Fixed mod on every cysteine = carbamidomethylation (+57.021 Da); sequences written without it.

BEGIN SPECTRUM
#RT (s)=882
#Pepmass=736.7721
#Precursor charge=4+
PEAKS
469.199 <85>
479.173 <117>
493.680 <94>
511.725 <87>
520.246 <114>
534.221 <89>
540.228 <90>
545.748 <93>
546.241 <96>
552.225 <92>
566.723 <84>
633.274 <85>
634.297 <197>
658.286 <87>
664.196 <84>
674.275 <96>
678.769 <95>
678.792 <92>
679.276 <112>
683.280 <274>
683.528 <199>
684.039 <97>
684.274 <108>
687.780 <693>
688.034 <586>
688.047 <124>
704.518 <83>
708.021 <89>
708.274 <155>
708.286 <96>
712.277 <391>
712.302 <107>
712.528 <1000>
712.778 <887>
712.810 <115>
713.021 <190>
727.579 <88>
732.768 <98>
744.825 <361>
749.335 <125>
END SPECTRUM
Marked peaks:
545.75 y(10)++
744.83 y(14)++
520.25 b(4)
634.30 b(5)
749.34 b(6)
664.20 b(10)++
712.28 prec-H3PO4++++
712.53 prec-H3PO4++++ M+1
712.78 prec-H3PO4++++ M+2
Peptide matches: {"REAYNDS(ph)S(ph)DEESSSHHGPGVQCAHQ": "low, 60%"}

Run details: The origin of the sample is Homo sapiens. Experimental condition: strain: HEK293T; material: cell lysate; extract: TiO2 phosphopeptide enrichment. The proteins underwent trypsin digestion.